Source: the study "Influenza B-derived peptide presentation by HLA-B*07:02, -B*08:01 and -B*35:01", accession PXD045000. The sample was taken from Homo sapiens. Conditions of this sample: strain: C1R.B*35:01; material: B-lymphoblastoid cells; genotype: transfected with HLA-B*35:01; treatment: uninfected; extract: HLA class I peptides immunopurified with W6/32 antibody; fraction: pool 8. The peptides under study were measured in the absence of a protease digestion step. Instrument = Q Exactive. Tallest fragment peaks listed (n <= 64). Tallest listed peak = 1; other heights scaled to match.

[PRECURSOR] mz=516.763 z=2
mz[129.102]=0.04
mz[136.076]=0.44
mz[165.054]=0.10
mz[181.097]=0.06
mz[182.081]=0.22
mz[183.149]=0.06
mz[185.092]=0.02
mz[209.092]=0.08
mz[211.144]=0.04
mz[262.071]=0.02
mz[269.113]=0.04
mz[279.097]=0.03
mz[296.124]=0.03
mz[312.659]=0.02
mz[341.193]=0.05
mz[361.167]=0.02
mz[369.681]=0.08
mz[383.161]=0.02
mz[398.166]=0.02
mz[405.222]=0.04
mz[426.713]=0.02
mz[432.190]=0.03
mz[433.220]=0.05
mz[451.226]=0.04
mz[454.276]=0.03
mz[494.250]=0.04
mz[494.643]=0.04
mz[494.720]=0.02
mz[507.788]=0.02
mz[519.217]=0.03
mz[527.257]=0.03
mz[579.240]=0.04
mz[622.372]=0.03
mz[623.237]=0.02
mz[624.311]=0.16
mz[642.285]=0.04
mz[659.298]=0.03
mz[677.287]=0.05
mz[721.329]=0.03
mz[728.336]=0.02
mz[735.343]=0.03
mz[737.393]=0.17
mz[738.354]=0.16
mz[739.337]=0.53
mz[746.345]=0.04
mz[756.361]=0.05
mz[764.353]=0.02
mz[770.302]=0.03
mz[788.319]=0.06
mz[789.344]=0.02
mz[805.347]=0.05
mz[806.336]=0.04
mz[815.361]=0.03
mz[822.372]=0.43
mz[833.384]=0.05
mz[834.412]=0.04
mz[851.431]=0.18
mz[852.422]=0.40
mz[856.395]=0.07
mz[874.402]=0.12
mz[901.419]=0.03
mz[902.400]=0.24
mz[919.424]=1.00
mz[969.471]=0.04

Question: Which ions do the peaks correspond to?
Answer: 182.081: y1 | 296.124: y2 | 579.240: y5 | 735.343: y6 | 822.372: y7 | 919.424: y8 | 211.144: b2 | 454.276: b4 | 622.372: b6 | 737.393: b7 | 851.431: b8 | 279.097: y2-NH3 | 805.347: y7-NH3 | 901.419: y8-H2O | 902.400: y8-NH3 | 834.412: b8-NH3 | 183.149: a2 | 185.092: internal-PS | 341.193: internal-PSR | 398.166: internal-PADN | 624.311: internal-PSRPAD | 136.076: immonium Y

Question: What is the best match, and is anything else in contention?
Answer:
- LPSRPADNY [99%]

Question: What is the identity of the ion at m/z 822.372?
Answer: The peak at m/z 822.372 is the ion y7, which here means the last 7 residues (SRPADNY), charge 1+.

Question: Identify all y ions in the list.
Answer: y1, y2, y5, y6, y7 and y8.